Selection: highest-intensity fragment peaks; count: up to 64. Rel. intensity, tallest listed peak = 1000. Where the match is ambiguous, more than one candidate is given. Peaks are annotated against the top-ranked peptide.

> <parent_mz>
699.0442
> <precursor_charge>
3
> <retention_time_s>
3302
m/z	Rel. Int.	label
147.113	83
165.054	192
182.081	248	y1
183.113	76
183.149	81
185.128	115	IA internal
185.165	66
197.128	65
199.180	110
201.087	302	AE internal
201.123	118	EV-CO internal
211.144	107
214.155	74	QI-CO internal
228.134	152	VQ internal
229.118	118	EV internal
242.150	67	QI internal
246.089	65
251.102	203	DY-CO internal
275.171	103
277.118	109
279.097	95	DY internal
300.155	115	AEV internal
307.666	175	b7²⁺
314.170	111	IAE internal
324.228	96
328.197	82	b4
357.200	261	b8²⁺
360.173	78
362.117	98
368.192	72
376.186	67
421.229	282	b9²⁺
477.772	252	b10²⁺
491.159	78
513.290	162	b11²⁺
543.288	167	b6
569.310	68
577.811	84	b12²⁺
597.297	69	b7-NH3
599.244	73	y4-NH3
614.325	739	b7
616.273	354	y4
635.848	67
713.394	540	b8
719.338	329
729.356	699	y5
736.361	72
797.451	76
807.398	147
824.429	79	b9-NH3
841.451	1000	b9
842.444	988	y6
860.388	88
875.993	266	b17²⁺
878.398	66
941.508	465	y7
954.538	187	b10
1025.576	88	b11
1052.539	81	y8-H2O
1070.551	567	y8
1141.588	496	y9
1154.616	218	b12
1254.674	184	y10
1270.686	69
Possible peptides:
* KGAATNAVQIAEVLIRDYY (0.99)
PTMs: none; Molecular formula: C94H151N25O29; Theoretical neutral mass: 2094.1110 Da; Bond coverage: 13 of 18; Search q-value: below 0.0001; Source protein: Aspartate-semialdehyde dehydrogenase (asd, B6EIW4); Location: 319-337; Order not shown by the fragments: K1-A4, T5-N6, R16-D17

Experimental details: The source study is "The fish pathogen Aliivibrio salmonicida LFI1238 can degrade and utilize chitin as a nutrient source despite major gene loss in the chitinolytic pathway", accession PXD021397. Species of origin: Aliivibrio salmonicida LFI1238. Recorded for this sample: strain: LFI1238; medium: minimal medium with 1% beta-chitin as sole carbon source; time: mid-exponential phase. Digest: trypsin. The spectra come from Q Exactive, and fragmentation was by HCD.